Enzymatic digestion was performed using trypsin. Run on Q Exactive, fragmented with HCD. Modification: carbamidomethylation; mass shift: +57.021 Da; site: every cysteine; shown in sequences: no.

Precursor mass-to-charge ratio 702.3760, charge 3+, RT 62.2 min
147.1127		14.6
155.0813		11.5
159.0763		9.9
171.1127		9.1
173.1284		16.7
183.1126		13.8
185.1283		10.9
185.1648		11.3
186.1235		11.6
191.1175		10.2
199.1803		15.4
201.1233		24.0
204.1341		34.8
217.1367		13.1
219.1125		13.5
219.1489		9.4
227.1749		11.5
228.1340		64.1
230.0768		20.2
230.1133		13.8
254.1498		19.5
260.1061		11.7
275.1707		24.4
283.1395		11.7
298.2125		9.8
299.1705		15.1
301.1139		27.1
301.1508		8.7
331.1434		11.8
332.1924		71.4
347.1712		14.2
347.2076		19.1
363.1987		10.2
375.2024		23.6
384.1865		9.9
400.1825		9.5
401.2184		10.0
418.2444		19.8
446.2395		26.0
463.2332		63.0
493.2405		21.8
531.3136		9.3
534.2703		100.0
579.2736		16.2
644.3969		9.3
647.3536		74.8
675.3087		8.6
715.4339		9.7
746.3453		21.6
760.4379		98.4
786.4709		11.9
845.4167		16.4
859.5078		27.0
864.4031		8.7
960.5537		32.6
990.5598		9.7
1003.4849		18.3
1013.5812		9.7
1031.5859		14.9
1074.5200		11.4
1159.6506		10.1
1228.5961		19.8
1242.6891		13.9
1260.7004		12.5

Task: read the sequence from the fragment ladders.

Given a precursor m/z of 702.3760 and a charge of 3+, the neutral mass equals 2104.106 Da.

y ladder, starting at 19.018 for water plus a proton, read from the C-terminus:
y1 147.1127: +128.0949 = K
y2 204.1341: +57.0214 = G
y3 275.1707: +71.0366 = A
y4 332.1924: +57.0217 = G
y5 463.2332: +131.0408 = M
y6 534.2703: +71.0371 = A
y7 647.3536: +113.0833 = L/I
y8 760.4379: +113.0843 = L/I
y9 859.5078: +99.0699 = V
y10 960.5537: +101.0459 = T
y11 1031.5859: +71.0322 = A
y(n) 1159.6506: +128.0647 = perhaps Q, or A + G (order unknown)
y(n) 1260.7004: +101.0498 = T
Beyond the last y ion, up to the whole peptide (MH+): 844.41 = an unresolved gap

Series: b; read from: N-terminus; start: a proton (1.007):
b(n) 228.1340: +227.1267 = perhaps A + R, or L/I + N, or Q + V (order unknown)
b(n) 375.2024: +147.0684 = F
b(n) 446.2395: +71.0371 = A
b(n) 675.3087: +229.0692 = perhaps D + N (order unknown)
b(n) 746.3453: +71.0366 = A
b(n) 845.4167: +99.0714 = V
b(n) 1003.4849: +158.0682 = perhaps A + S, or G + T (order unknown)
b(n) 1074.5200: +71.0351 = A

Between the cleavages of b 1003.4849 and y 1159.6506, by the precursor mass: 57.01 = G

Result: [gap 227.1267]FA[gap 229.0692]AVTGAATVLLAMGAGK, incomplete where a mass is shown. Mass does not tell L from I, so L stands for either.

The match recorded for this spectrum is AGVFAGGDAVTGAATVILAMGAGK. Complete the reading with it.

227.1267 = AGV (calculated 227.127)
229.0692 = GGD (calculated 229.070)
The peptide's calculated mass is 2104.099 Da.

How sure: 99%
Peak identities: {"534.2703": "y6", "760.4379": "y8", "647.3536": "y7", "332.1924": "y4", "228.1340": "b3", "463.2332": "y5", "204.1341": "y2", "960.5537": "y10", "301.1139": "internal-AGGD", "859.5078": "y9", "446.2395": "b5", "275.1707": "y3", "201.1233": "internal-VT", "375.2024": "b4", "746.3453": "b9", "230.0768": "internal-GGD", "418.2444": "a5", "1228.5961": "b15-H2O", "347.2076": "a4", "1003.4849": "b12", "173.1284": "internal-VT-CO", "845.4167": "b10", "199.1803": "internal-IL-CO", "1031.5859": "y11", "147.1127": "y1", "1242.6891": "y14-H2O", "183.1126": "internal-VT-H2O", "230.1133": "internal-TGA", "219.1125": "internal-FA", "1260.7004": "y14", "331.1434": "internal-AMGA", "260.1061": "internal-AMG", "186.1235": "y2-H2O", "227.1749": "internal-IL", "1074.5200": "b13", "185.1283": "internal-LA", "191.1175": "internal-FA-CO", "1159.6506": "y13", "159.0763": "internal-TG", "298.2125": "internal-ILA", "1013.5812": "y11-H2O", "171.1127": "internal-AV", "301.1508": "internal-TGAA", "675.3087": "b8"}